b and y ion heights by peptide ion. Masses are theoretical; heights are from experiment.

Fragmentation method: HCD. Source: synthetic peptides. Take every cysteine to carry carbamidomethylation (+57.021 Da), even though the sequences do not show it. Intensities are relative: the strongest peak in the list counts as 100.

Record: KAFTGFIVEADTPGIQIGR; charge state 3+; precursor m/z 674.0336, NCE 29
175.119 9 y1
200.139 1 b2
232.140 8 y2
345.224 7 y3
347.208 2 b3
370.724 69 y7²⁺
383.218 2 b7²⁺
421.248 9 y8²⁺
432.753 5 b8²⁺
448.255 2 b4
473.283 14 y4
497.274 5 b9²⁺
505.277 4 b5
586.367 6 y5
640.830 8 b12²⁺
643.389 22 y6
652.345 18 b6
740.441 100 y7
765.429 36 b7
841.489 13 y8
864.498 24 b8
946.499 3 y18²⁺
956.516 13 y9
993.540 13 b9
1027.553 7 y10
1064.578 5 b10
1156.596 4 y11
1179.604 9 b11
1280.652 4 b12

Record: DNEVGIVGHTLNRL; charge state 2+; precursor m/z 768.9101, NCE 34
132.102 6 y1
230.077 75 b2
288.203 3 y2
359.120 88 b3
402.246 7 y3
405.733 8 y7²⁺
455.267 7 y8²⁺
458.188 5 b4
515.210 21 b5
515.330 13 y4
540.320 8 y10²⁺
589.854 7 y11²⁺
616.378 22 y5
628.294 3 b6
703.363 3 b13²⁺
753.437 19 y6
810.458 78 y7
909.526 71 y8
1022.611 8 y9
1079.632 100 y10
1178.700 17 y11

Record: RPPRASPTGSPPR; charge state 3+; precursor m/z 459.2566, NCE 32
175.119 12 y1
185.116 1 y3²⁺
254.161 12 b2
272.172 2 y2
289.680 4 b5²⁺
333.196 10 b6²⁺
351.214 2 b3
356.193 10 y7²⁺
369.224 14 y3
432.246 2 b8²⁺
456.257 6 y4
460.757 9 b9²⁺
504.273 49 b10²⁺
513.278 26 y5
552.799 4 b11²⁺
561.804 17 y11²⁺
601.325 12 b12²⁺
610.331 100 y12²⁺
614.326 14 y6
711.378 17 y7
798.410 5 y8
869.448 5 y9
920.506 1 b9

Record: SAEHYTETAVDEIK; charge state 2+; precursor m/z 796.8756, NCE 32
147.113 61 y1
159.076 15 b2
260.197 59 y2
288.119 5 b3
389.239 20 y3
425.178 92 b4
460.193 5 b8²⁺
495.712 14 b9²⁺
504.266 38 y4
545.246 5 b10²⁺
588.241 59 b5
602.759 8 b11²⁺
603.335 16 y5
653.320 72 y11²⁺
667.281 4 b12²⁺
674.372 16 y6
689.289 22 b6
717.841 12 y12²⁺
753.360 8 y13²⁺
775.420 25 y7
818.332 22 b7
904.462 22 y8
919.379 24 b8
990.416 41 b9
1005.510 100 y9
1089.485 26 b10
1168.573 97 y10
1204.512 35 b11
1305.632 17 y11
1333.554 51 b12
1446.638 8 b13

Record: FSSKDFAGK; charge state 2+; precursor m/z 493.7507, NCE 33
147.113 100 y1
204.134 42 y2
235.108 27 b2
275.171 25 y3
333.184 8 y6²⁺
376.701 25 y7²⁺
420.217 75 y8²⁺
422.240 40 y4
537.267 58 y5
565.262 23 b5
665.362 34 y6
752.394 89 y7
839.426 80 y8

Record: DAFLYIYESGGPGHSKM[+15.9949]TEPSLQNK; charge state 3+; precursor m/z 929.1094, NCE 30
147.113 8 y1
187.071 14 b2
261.156 19 y2
334.140 100 b3
389.214 10 y3
447.224 49 b4
502.298 3 y4
610.287 28 b5
686.383 38 y6
723.371 5 b6
785.388 9 y14²⁺
813.899 9 y15²⁺
815.426 4 y7
842.410 14 y16²⁺
885.926 28 y17²⁺
886.435 18 b7
916.473 4 y8
950.447 19 y18²⁺
1031.979 57 y19²⁺
1063.509 4 y9
1088.521 44 y20²⁺
1170.052 40 y21²⁺
1226.594 9 y22²⁺

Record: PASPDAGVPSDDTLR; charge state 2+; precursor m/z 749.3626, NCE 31
169.097 23 b2
175.119 5 y1
256.129 31 b3
389.251 7 y3
402.198 2 y7²⁺
468.209 6 b5
504.278 8 y4
539.246 3 b6
596.267 4 b7
621.802 12 y12²⁺
665.318 7 y13²⁺
695.336 8 b8
706.337 4 y6
803.389 100 y7
902.458 8 y8
959.479 22 y9
1030.516 17 y10
1145.543 8 y11
1242.596 33 y12
1329.628 9 y13
1400.665 4 y14

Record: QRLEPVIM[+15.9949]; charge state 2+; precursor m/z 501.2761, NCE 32
166.053 100 y1
264.150 2 b4²⁺
279.137 53 y2
285.167 4 b2
312.677 12 b5²⁺
362.211 2 b6²⁺
398.251 3 b3
475.258 8 y4
527.294 32 b4
624.346 10 b5
723.415 95 b6
836.499 45 b7

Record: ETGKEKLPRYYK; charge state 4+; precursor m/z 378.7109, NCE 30
147.113 18 y1
242.803 2 y5³⁺
310.176 7 y2
315.174 4 y4²⁺
323.196 2 y7³⁺
363.700 100 y5²⁺
408.908 7 y9³⁺
420.242 28 y6²⁺
427.915 50 y10³⁺
455.910 13 b11³⁺
461.598 24 y11³⁺
473.239 4 y3
484.290 9 y7²⁺
548.811 16 y8²⁺
612.859 2 y9²⁺
629.341 3 y4
641.369 4 y10²⁺
726.393 26 y5
839.477 6 y6

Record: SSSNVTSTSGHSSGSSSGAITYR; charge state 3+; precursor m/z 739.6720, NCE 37
175.071 36 b2
175.119 24 y1
262.103 4 b3
338.182 9 y2
376.146 14 b4
439.230 19 y3
475.215 13 b5
523.231 3 b11²⁺
552.314 8 y4
623.351 5 y5
655.310 18 y13²⁺
680.373 17 y6
683.821 3 y14²⁺
727.337 13 y15²⁺
767.405 17 y7
777.861 13 y16²⁺
821.377 18 y17²⁺
854.437 21 y8
871.901 30 y18²⁺
921.435 6 y19²⁺
941.469 14 y9
998.490 44 y10
1021.972 3 y21²⁺
1085.522 60 y11
1172.554 100 y12
1309.613 9 y13
1366.635 13 y14
1453.667 7 y15
1641.746 3 y17

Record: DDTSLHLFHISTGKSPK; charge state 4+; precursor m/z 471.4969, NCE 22
231.061 21 b2
332.109 2 b3
409.243 2 y8²⁺
451.254 5 y12³⁺
477.772 2 y9²⁺
488.949 7 y13³⁺
517.960 25 y14³⁺
533.751 2 b9²⁺
551.306 3 y10²⁺
551.642 100 y15³⁺
589.984 14 y16³⁺
607.848 3 y11²⁺
617.362 2 y6
676.378 2 y12²⁺
704.394 4 y7
732.920 1 y13²⁺

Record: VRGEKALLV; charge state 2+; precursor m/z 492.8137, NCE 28
118.086 3 y1
231.170 45 y2
256.177 5 b2
285.672 2 b5²⁺
321.190 6 b6²⁺
344.254 2 y3
377.732 66 b7²⁺
434.274 100 b8²⁺
442.241 10 b4
443.279 27 y8²⁺
570.336 20 b5
641.373 31 b6
729.451 2 y7
754.457 73 b7
867.541 5 b8
885.552 2 y8